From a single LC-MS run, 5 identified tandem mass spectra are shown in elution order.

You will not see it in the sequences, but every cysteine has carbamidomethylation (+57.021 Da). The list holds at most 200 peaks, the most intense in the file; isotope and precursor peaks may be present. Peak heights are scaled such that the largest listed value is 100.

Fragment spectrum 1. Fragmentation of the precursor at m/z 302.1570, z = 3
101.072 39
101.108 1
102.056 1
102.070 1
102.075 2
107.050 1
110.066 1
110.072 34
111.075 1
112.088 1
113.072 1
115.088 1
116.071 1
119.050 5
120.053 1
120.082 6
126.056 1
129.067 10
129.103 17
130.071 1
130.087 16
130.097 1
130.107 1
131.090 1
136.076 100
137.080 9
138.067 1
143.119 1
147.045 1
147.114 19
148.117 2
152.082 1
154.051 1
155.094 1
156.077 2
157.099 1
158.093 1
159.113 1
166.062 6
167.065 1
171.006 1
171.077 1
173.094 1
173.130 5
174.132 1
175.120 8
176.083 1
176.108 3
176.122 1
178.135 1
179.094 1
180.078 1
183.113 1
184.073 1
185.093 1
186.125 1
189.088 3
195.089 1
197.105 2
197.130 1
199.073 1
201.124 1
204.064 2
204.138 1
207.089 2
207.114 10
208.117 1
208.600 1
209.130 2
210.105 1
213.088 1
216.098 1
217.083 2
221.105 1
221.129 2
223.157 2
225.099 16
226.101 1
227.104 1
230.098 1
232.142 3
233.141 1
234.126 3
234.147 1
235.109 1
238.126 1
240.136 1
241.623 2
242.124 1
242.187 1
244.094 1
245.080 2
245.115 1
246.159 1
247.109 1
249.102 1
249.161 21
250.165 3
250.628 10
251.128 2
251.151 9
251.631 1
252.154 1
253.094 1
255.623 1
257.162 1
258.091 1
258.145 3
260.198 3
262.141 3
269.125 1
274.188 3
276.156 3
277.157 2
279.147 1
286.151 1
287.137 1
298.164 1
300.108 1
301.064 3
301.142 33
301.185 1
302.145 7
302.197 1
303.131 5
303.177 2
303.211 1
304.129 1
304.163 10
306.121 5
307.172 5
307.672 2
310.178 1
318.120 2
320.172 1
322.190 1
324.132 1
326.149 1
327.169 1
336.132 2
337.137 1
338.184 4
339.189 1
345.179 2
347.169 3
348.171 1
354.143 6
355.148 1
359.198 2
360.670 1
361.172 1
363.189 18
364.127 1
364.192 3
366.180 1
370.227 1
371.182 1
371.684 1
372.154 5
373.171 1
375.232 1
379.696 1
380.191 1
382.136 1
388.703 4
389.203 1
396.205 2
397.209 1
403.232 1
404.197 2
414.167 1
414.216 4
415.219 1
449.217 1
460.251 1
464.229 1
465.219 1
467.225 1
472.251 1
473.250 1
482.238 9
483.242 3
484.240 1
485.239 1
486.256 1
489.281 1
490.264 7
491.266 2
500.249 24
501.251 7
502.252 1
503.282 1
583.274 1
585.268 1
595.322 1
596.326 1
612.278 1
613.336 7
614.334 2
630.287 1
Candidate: GAYIHSEK [99%]
Fragment ions: 147.11 = y1; 276.16 = y2; 363.19 = y3; 500.25 = y4; 250.63 = y4(2+); 613.34 = y5; 307.17 = y5(2+); 388.70 = y6(2+); 129.07 = b2; 129.10 = y1-H2O; 130.09 = y1-NH3; 258.15 = y2-H2O; 345.18 = y3-H2O; 173.09 = y3-H2O(2+); 482.24 = y4-H2O; 241.62 = y4-H2O(2+); 595.32 = y5-H2O; 298.16 = y5-H2O(2+); 379.70 = y6-H2O(2+); 380.19 = y6-NH3(2+); 101.07 = a2; 189.09 = internal SE-CO; 197.11 = internal HS-CO; 199.07 = internal SE-H2O; 207.09 = internal HS-H2O; 207.11 = internal AY-CO; 217.08 = internal SE; 223.16 = internal IH-CO; 225.10 = internal HS; 235.11 = internal AY; 249.16 = internal YI-CO; 251.15 = internal IH; 277.16 = internal YI; 320.17 = internal IHS-H2O; 336.13 = internal HSE-H2O; 338.18 = internal IHS; 354.14 = internal HSE; 414.22 = internal YIH; 467.23 = internal IHSE; 501.25 = internal YIHS; 101.11 = imm K; 102.06 = imm E; 110.07 = imm H; 136.08 = imm Y; 111.08 = imm H isotope; 130.07 = b2 isotope; 131.09 = y1-NH3 isotope; 137.08 = imm Y isotope; 148.12 = y1 isotope; 208.12 = internal AY-CO isotope; 226.10 = internal HS isotope; 242.12 = y4-H2O(2+) isotope; 250.17 = internal YI-CO isotope; 251.13 = y4(2+) isotope; 251.63 = y4(2+) 2nd isotope; 252.15 = internal IH isotope; 307.67 = y5(2+) isotope; 337.14 = internal HSE-H2O isotope; 339.19 = internal IHS isotope; 355.15 = internal HSE isotope; 364.19 = y3 isotope; 389.20 = y6(2+) isotope; 415.22 = internal YIH isotope; 483.24 = y4-H2O isotope; 502.25 = internal YIHS isotope; 596.33 = y5-H2O isotope; 614.33 = y5 isotope

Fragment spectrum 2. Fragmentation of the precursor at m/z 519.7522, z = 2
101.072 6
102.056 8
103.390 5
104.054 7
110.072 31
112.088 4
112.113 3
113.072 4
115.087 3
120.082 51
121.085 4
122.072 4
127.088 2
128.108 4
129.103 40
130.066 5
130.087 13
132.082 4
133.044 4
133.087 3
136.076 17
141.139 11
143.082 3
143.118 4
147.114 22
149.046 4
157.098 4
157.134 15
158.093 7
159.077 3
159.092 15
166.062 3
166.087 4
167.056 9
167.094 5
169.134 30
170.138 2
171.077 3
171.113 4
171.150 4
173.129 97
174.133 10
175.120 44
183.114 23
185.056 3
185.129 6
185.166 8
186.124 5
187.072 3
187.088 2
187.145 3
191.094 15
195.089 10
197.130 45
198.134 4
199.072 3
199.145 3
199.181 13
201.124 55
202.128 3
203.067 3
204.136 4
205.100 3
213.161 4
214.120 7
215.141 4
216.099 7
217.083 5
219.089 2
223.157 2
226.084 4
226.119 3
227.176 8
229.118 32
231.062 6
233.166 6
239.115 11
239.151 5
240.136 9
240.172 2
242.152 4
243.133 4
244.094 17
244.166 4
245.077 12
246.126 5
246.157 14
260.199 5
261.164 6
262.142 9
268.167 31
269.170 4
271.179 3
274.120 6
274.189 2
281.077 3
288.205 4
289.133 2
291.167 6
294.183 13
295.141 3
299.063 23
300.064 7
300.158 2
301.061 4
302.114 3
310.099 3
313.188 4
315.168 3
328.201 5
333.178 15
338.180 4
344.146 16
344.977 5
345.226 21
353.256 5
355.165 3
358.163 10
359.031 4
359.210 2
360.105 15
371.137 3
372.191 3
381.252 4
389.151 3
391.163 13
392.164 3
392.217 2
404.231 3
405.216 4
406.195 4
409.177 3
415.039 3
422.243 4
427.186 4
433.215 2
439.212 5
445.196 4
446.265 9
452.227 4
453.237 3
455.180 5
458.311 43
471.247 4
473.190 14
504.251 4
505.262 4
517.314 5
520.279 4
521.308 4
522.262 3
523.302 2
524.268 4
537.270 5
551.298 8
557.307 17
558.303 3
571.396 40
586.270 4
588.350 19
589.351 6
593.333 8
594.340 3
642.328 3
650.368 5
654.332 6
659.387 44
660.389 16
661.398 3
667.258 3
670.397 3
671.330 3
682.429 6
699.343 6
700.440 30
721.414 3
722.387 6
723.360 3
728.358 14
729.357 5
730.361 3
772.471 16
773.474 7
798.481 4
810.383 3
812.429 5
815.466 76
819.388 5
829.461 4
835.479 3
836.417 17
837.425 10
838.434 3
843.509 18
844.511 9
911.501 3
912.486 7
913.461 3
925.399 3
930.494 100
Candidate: LDSWDQKF [85%]; else something unlisted [15%]
Fragment ions: 166.09 = y1; 294.18 = y2; 422.24 = y3; 537.27 = y4; 723.36 = y5; 810.38 = y6; 925.40 = y7; 229.12 = b2; 404.23 = y3-H2O; 405.22 = y3-NH3; 201.12 = a2; 101.07 = imm Q; 120.08 = imm F; 159.09 = imm W; 121.09 = imm F isotope; 202.13 = a2 isotope
Likely also present: SLNEFLADK, 2+, precursor 518.77. Ions: 147.11 = y1; 262.14 = y2; 315.17 = b3; 333.18 = y3; 593.33 = y5; 836.42 = y7

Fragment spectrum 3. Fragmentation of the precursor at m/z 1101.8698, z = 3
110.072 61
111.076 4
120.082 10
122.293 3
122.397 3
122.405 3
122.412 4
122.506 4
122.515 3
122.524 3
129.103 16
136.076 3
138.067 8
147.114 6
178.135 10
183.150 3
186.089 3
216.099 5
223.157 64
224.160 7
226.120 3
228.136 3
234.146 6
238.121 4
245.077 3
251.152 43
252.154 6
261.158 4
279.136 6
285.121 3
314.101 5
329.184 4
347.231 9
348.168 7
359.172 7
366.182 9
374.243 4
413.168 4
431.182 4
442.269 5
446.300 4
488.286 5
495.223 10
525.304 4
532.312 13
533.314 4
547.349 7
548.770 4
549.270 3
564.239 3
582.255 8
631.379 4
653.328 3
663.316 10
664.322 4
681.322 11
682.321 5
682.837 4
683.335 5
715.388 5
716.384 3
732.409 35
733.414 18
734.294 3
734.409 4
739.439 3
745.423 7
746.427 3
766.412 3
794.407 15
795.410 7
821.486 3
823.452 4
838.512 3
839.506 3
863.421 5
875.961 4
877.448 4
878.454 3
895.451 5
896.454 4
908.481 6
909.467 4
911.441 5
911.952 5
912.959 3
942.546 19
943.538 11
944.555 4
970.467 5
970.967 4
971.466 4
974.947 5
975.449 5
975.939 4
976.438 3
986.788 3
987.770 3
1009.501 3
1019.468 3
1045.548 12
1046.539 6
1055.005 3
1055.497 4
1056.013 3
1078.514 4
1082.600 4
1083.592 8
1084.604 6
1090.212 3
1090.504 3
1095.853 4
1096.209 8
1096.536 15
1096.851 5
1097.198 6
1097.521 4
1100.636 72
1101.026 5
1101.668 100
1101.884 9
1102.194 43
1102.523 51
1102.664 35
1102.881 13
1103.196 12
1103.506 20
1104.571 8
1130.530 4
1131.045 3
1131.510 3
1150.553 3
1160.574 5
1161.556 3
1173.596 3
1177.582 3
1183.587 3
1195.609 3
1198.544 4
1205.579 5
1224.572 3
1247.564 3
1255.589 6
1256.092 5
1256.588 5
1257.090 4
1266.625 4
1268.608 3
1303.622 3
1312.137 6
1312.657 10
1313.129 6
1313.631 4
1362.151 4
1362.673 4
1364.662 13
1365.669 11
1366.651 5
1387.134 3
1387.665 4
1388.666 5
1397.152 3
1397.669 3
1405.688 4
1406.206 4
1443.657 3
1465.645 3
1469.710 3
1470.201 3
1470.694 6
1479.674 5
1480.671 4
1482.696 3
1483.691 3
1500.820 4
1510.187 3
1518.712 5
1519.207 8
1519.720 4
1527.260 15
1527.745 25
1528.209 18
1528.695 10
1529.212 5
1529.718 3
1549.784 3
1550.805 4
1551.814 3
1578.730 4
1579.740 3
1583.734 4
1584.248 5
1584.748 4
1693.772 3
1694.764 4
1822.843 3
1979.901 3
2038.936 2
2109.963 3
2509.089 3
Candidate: HIDESVITNSVATDKDVDGFDHYNVGQLSK [99%]
Fragment ions: 147.11 = y1; 234.15 = y2; 347.23 = y3; 532.31 = y5; 631.38 = y6; 745.42 = y7; 908.48 = y8; 1045.55 = y9; 1160.57 = y10; 1364.66 = y12; 682.84 = y12(2+); 1479.67 = y13; 1693.77 = y15; 911.44 = y16(2+); 1019.47 = y18(2+); 1055.01 = y19(2+); 1255.59 = y23(2+); 1312.14 = y24(2+); 1469.71 = y27(2+); 251.15 = b2; 366.18 = b3; 495.22 = b4; 582.26 = b5; 681.32 = b6; 794.41 = b7; 895.45 = b8; 1009.50 = b9; 548.77 = b10(2+); 1195.61 = b11; 1266.63 = b12; 1482.70 = b14; 863.42 = b16(2+); 970.47 = b18(2+); 1198.54 = b22(2+); 129.10 = y1-H2O; 1303.62 = y24-NH3(2+); 1518.71 = y28-NH3(2+); 348.17 = b3-H2O; 564.24 = b5-H2O; 663.32 = b6-H2O; 877.45 = b8-H2O; 1078.51 = b10-H2O; 1177.58 = b11-H2O; 1979.90 = b19-NH3; 223.16 = a2; 653.33 = a6; 766.41 = a7; 1095.85 = precursor-H2O(3+); 1096.21 = precursor-NH3(3+); 186.09 = internal GQ; 216.10 = internal TN; 245.08 = internal DE; 329.18 = internal ITN; 431.18 = internal DESV; 110.07 = imm H; 120.08 = imm F; 136.08 = imm Y; 111.08 = imm H isotope; 224.16 = a2 isotope; 252.15 = b2 isotope; 533.31 = y5 isotope; 549.27 = b10(2+) isotope; 664.32 = b6-H2O isotope; 682.32 = b6 isotope; 683.34 = y12(2+) isotope; 746.43 = y7 isotope; 795.41 = b7 isotope; 878.45 = b8-H2O isotope; 896.45 = b8 isotope; 970.97 = b18(2+) isotope; 971.47 = b18(2+) 2nd isotope; 1096.54 = precursor-NH3(3+) isotope; 1256.09 = y23(2+) isotope; 1256.59 = y23(2+) 2nd isotope; 1257.09 = y23(2+) 3rd isotope; 1365.67 = y12 isotope; 1470.20 = y27(2+) isotope; 1470.69 = y27(2+) 2nd isotope; 1480.67 = y13 isotope; 1483.69 = b14 isotope; 1519.21 = y28-NH3(2+) isotope; 1519.72 = y28-NH3(2+) 2nd isotope; 1694.76 = y15 isotope

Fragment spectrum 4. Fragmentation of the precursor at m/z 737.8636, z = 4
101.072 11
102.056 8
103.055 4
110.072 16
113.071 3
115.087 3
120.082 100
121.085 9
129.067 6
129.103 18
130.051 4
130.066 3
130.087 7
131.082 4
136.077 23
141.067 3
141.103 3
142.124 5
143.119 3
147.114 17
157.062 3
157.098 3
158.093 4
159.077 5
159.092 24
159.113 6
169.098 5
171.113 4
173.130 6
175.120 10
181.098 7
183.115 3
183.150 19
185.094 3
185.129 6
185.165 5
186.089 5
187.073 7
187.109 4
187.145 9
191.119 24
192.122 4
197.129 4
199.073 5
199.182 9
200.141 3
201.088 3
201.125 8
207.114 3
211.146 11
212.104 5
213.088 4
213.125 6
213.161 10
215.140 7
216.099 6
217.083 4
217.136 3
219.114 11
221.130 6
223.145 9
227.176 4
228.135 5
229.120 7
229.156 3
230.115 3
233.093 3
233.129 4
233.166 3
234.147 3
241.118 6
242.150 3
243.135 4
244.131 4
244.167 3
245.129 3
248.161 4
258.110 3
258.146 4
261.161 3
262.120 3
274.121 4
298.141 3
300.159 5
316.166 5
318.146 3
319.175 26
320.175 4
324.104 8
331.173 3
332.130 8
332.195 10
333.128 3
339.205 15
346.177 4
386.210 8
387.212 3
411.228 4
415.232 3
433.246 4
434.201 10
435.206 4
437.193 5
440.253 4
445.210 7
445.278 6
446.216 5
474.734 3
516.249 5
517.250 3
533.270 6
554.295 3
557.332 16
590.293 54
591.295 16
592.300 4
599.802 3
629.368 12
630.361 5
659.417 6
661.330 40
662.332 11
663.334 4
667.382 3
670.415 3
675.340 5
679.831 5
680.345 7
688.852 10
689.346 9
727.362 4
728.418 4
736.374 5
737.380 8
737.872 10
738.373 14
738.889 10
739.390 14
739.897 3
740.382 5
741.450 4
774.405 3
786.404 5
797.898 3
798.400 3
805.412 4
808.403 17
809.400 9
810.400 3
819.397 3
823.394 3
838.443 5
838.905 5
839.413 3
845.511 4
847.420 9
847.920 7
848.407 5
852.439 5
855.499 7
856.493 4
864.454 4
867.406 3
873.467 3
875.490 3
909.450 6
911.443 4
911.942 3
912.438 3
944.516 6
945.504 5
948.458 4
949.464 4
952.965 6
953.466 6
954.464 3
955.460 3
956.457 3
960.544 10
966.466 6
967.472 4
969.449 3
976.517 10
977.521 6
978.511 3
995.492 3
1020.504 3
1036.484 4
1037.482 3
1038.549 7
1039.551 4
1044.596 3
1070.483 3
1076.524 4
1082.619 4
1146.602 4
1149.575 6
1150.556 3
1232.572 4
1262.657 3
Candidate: AFPLQTNLEEIHGGSPYGAGTFAGVDGSR [90%]
Fragment ions: 175.12 = y1; 319.18 = y3; 434.20 = y4; 533.27 = y5; 590.29 = y6; 661.33 = y7; 331.17 = y7(2+); 808.40 = y8; 909.45 = y9; 966.47 = y10; 219.11 = b2; 316.17 = b3; 797.90 = b15(2+); 1020.50 = b20(2+); 158.09 = y1-NH3; 245.13 = y2-NH3; 516.25 = y5-NH3; 948.46 = y10-H2O; 474.73 = y10-H2O(2+); 1076.52 = y12-H2O; 688.85 = b12-NH3(2+); 191.12 = a2; 186.09 = internal GAG; 212.10 = internal AGT-H2O; 228.14 = internal AGV; 230.12 = internal AGT; 318.15 = internal PYG; 339.21 = internal PLQ; 440.25 = internal PLQT; 554.30 = internal PLQTN; 667.38 = internal PLQTNL; 101.07 = imm Q; 102.06 = imm E; 110.07 = imm H; 120.08 = imm F; 136.08 = imm Y; 121.09 = imm F isotope; 192.12 = a2 isotope; 320.18 = y3 isotope; 435.21 = y4 isotope; 517.25 = y5-NH3 isotope; 591.30 = y6 isotope; 592.30 = y6 2nd isotope; 662.33 = y7 isotope; 663.33 = y7 2nd isotope; 798.40 = b15(2+) isotope; 809.40 = y8 isotope; 810.40 = y8 2nd isotope; 949.46 = y10-H2O isotope; 967.47 = y10 isotope

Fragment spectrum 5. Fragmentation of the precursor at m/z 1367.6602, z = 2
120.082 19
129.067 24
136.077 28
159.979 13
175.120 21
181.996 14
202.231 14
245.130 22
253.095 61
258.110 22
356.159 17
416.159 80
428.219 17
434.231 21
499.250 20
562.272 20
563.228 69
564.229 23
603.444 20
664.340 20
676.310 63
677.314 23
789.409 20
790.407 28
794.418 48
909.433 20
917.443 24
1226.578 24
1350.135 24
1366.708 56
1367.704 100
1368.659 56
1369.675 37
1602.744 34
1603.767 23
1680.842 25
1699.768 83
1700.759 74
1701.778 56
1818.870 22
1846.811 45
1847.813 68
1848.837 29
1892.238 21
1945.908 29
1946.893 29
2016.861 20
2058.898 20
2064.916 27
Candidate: DHYFIIGATNPEAGDLAALMAEAESK [90%]
Fragment ions: 434.23 = y4; 1602.74 = y16; 909.43 = y18(2+); 1945.91 = y20; 253.10 = b2; 416.16 = b3; 563.23 = b4; 676.31 = b5; 789.41 = b6; 917.44 = b8; 1699.77 = y17-NH3; 129.07 = internal GA; 245.13 = internal LM; 258.11 = internal EAG; 120.08 = imm F; 136.08 = imm Y; 564.23 = b4 isotope; 677.31 = b5 isotope; 1700.76 = y17-NH3 isotope

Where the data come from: The biological source of the sample is Candida albicans. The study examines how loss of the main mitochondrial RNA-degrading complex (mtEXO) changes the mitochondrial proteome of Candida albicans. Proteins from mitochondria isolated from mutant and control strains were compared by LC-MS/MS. The sample: material: isolated mitochondria; extract: FASP trypsin digest. Digestion of the proteins employed trypsin. These are HCD spectra acquired on LTQ Orbitrap Elite.